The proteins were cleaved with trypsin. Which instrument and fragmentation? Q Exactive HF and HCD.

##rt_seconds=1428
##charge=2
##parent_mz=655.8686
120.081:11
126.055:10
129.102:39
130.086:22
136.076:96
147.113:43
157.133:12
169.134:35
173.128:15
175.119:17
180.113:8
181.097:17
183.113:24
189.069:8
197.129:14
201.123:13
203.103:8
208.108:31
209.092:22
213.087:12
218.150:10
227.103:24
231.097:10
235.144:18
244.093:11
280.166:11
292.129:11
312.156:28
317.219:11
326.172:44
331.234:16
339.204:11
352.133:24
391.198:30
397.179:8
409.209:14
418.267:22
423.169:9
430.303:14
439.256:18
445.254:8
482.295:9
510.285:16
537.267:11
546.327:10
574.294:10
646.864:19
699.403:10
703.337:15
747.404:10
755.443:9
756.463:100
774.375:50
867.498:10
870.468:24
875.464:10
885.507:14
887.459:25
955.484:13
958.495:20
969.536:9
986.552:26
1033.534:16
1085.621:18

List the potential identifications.
  QPVTEPLQTGLK (prob. 99%)

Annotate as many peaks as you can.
{"y1": 147.11, "y3": 317.22, "y4": 418.27, "y5": 546.33, "y7": 756.46, "y8": 885.51, "y9": 986.55, "y10": 1085.62, "y1-H2O": 129.10, "y1-NH3": 130.09, "y8-H2O": 867.50, "b2-H2O": 208.11, "b2-NH3": 209.09, "b4-NH3": 409.21, "b5-H2O": 537.27, "b7-H2O": 747.40, "b8-H2O": 875.46, "b10-H2O": 1033.53, "prec-H2O++": 646.86, "PLQ internal": 339.20}

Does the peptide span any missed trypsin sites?
No, none.

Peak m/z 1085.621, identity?
The annotation at m/z 1085.621 is y10, which stands for the last 10 residues (VTEPLQTGLK), charge 1+.

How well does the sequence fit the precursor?
The expected m/z is 655.8694, making the error -1.2 ppm.